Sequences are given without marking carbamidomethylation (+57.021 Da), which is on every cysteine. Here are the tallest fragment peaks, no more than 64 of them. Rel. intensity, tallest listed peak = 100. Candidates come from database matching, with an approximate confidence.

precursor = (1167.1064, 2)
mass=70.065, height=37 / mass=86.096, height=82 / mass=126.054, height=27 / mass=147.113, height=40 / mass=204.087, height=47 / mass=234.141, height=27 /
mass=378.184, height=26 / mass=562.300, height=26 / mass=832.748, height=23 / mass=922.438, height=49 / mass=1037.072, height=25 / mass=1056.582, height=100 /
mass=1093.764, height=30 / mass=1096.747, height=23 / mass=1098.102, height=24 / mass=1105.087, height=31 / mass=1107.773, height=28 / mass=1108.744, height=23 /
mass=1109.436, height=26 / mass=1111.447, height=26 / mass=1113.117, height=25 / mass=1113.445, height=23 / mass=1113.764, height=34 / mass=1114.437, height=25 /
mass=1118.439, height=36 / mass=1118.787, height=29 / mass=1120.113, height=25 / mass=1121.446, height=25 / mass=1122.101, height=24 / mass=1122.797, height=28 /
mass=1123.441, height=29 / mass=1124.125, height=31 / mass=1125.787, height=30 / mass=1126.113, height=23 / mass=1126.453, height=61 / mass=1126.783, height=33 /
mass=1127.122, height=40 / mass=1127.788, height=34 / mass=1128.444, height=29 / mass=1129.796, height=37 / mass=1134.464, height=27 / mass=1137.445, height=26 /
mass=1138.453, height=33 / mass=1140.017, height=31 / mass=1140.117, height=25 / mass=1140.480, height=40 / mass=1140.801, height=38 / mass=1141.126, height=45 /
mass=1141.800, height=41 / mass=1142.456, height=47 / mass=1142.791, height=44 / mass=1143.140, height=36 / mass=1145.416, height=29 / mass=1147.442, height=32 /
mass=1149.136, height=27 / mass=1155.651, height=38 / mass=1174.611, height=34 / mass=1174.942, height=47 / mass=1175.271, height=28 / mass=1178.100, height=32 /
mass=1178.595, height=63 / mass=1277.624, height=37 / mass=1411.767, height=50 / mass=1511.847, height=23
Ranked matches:
1. NFYGGNGIVGAQVPLGAGVALACK: 90%
PTMs: only the fixed ones | Monoisotopic mass: 2332.1998 Da | Precursor mass error: -0.7 ppm | Share of listed intensity explained: 21% | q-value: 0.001 | Source protein: Pyruvate dehydrogenase E1 component subunit alpha (PDHA2, A0A5F5PZG6) | Measured neutral mass: 2332.198 Da
Annotated peaks:
mass=70.065, height=37 <immonium P> / mass=86.096, height=82 <immonium L/I> / mass=126.054, height=27 <n/a> / mass=147.113, height=40 <y1> / mass=204.087, height=47 <n/a> / mass=234.141, height=27 <n/a> /
mass=378.184, height=26 <n/a> / mass=562.300, height=26 <y5> / mass=832.748, height=23 <n/a> / mass=922.438, height=49 <b9> / mass=1037.072, height=25 <n/a> / mass=1056.582, height=100 <y11> /
mass=1093.764, height=30 <n/a> / mass=1096.747, height=23 <n/a> / mass=1098.102, height=24 <n/a> / mass=1105.087, height=31 <n/a> / mass=1107.773, height=28 <n/a> / mass=1108.744, height=23 <n/a> /
mass=1109.436, height=26 <n/a> / mass=1111.447, height=26 <n/a> / mass=1113.117, height=25 <n/a> / mass=1113.445, height=23 <n/a> / mass=1113.764, height=34 <n/a> / mass=1114.437, height=25 <n/a> /
mass=1118.439, height=36 <n/a> / mass=1118.787, height=29 <n/a> / mass=1120.113, height=25 <n/a> / mass=1121.446, height=25 <n/a> / mass=1122.101, height=24 <n/a> / mass=1122.797, height=28 <n/a> /
mass=1123.441, height=29 <n/a> / mass=1124.125, height=31 <n/a> / mass=1125.787, height=30 <n/a> / mass=1126.113, height=23 <n/a> / mass=1126.453, height=61 <n/a> / mass=1126.783, height=33 <n/a> /
mass=1127.122, height=40 <n/a> / mass=1127.788, height=34 <n/a> / mass=1128.444, height=29 <n/a> / mass=1129.796, height=37 <n/a> / mass=1134.464, height=27 <n/a> / mass=1137.445, height=26 <n/a> /
mass=1138.453, height=33 <n/a> / mass=1140.017, height=31 <n/a> / mass=1140.117, height=25 <n/a> / mass=1140.480, height=40 <n/a> / mass=1140.801, height=38 <n/a> / mass=1141.126, height=45 <n/a> /
mass=1141.800, height=41 <n/a> / mass=1142.456, height=47 <n/a> / mass=1142.791, height=44 <n/a> / mass=1143.140, height=36 <n/a> / mass=1145.416, height=29 <n/a> / mass=1147.442, height=32 <n/a> /
mass=1149.136, height=27 <n/a> / mass=1155.651, height=38 <y12> / mass=1174.611, height=34 <n/a> / mass=1174.942, height=47 <n/a> / mass=1175.271, height=28 <n/a> / mass=1178.100, height=32 <n/a> /
mass=1178.595, height=63 <n/a> / mass=1277.624, height=37 <b13> / mass=1411.767, height=50 <y15> / mass=1511.847, height=23 <n/a>

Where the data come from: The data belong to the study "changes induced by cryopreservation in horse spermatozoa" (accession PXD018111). The sample was taken from Equus caballus. The study examines how cryopreservation changes the proteome of stallion spermatozoa. It uses a split-sample design: each ejaculate was divided into a fresh aliquot and a frozen-thawed aliquot. Samples were pooled per stallion before LC-MS/MS proteomics. Sample conditions: material: spermatozoa; method: UHPLC-Q-TOF MS/MS, positive mode. Proteolysis was carried out with trypsin. Fragmentation type: CID.